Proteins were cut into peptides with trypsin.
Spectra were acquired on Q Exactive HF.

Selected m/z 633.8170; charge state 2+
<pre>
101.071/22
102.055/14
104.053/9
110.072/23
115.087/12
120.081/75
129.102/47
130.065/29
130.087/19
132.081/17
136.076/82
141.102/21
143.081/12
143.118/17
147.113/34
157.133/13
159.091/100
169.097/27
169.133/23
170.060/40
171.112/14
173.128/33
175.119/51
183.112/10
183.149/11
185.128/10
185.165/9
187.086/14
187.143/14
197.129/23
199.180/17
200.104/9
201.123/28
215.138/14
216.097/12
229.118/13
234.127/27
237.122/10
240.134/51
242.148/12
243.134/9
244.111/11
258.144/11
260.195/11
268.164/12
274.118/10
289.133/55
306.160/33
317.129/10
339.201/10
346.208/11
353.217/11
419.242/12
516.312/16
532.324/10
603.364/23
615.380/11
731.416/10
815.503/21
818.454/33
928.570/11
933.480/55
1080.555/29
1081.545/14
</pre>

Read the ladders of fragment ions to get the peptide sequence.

Precursor m/z = 633.8170, charge = 2+, neutral mass = 1265.619 Da.

The y ladder begins at 19.018 (water plus a proton) and is read from the C-terminus:
y1 175.119: +156.101 = R
y3 419.242: +244.123 = perhaps F + P, or L/I + M (order unknown)
y4 532.324: +113.082 = L/I
y5 603.364: +71.040 = A
y6 731.416: +128.052 = Q
y7 818.454: +87.038 = S
y8 933.480: +115.026 = D
y9 1080.555: +147.075 = F
Subtracting the last y ion from MH+: 186.07 = W

Partial sequence: WFDSQAL[244.123 Da]R. L is written for L/I.

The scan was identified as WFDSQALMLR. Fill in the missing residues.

244.123 = ML (calculated 244.125)
Peptide mass: 1265.623 Da (calculated).

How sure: 99%
Fragment matches: y1 (175.119) | y3 (419.242) | y4 (532.324) | y5 (603.364) | y6 (731.416) | y7 (818.454) | y8 (933.480) | y9 (1080.555) | a2 (306.160) | imm. Q (101.071) | imm. M (104.053) | imm. F (120.081) | imm. W (159.091)